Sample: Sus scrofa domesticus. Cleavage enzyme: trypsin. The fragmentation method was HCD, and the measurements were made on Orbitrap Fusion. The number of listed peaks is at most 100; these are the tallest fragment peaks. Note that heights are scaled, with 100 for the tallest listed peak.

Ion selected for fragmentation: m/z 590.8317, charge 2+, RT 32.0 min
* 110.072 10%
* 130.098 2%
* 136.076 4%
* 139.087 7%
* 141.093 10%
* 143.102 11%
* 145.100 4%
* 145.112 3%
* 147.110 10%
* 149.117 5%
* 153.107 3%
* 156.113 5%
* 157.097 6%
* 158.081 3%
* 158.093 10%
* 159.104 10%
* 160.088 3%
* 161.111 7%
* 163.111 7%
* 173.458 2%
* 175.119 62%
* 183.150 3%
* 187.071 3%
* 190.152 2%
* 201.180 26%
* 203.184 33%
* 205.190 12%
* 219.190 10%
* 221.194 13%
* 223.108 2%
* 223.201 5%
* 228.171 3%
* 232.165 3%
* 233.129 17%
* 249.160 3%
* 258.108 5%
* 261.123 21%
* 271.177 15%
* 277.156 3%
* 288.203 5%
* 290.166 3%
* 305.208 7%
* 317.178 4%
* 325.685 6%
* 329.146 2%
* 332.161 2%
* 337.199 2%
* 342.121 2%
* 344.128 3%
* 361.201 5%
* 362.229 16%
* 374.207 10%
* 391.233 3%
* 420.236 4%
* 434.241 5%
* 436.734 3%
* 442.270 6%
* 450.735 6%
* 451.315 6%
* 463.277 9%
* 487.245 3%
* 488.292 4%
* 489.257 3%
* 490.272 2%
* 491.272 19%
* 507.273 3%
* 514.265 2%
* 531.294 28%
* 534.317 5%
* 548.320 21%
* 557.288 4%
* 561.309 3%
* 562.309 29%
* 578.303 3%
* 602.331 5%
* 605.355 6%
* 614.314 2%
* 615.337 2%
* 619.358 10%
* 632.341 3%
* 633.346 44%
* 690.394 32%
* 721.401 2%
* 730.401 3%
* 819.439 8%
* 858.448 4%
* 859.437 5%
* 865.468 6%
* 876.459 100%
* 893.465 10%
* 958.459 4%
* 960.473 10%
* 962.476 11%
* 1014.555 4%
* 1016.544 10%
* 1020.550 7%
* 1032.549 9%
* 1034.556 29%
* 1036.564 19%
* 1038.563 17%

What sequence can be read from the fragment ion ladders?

The precursor appears at m/z 590.8317 with charge 2+; its neutral mass is 1179.649 Da.

y series, reading in from the C-terminus, initial value water plus a proton (19.018):
y1 175.119: +156.101 = R
y2 288.203: +113.084 = L/I
y4 548.320: +260.117 = perhaps L/I + M(+15.99), or P + Y (order unknown)
y5 619.358: +71.038 = A
y6 690.394: +71.036 = A
y7 819.439: +129.045 = E
From the last y ion to the whole peptide (MH+): 361.22 = G with the terminal +304.21

Here is the b series, read from the N-terminus and starting from a proton (1.007):
b1 362.229: +361.222 = G with the terminal +304.21
b2 491.272: +129.043 = E
b3 562.309: +71.037 = A
b4 633.346: +71.037 = A
b5 730.401: +97.055 = P
b6 893.465: +163.064 = Y
MH+ - H2O - last b ion: 269.18 = perhaps L/I + R (order unknown)

(+304.21)-GEAAPYLR is the matched peptide, and its calculated mass is 1179.655 Da. Note that the steps do not separate L from I.

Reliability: confident
Peak labels: 175.119 is y1; 633.346 is b4; 690.394 is y6; 562.309 is b3; 531.294 is y4-NH3; 548.320 is y4; 491.272 is b2; 362.229 is b1; 271.177 is y2-NH3; 893.465 is b6; 158.093 is y1-NH3; 374.207 is internal PYL; 619.358 is y5; 463.277 is a2; 819.439 is y7; 865.468 is a6; 605.355 is a4; 534.317 is a3; 288.203 is y2; 602.331 is y5-NH3; 434.241 is y3-NH3; 136.076 is imm Y; 730.401 is b5; 332.161 is internal APY; 615.337 is b4-H2O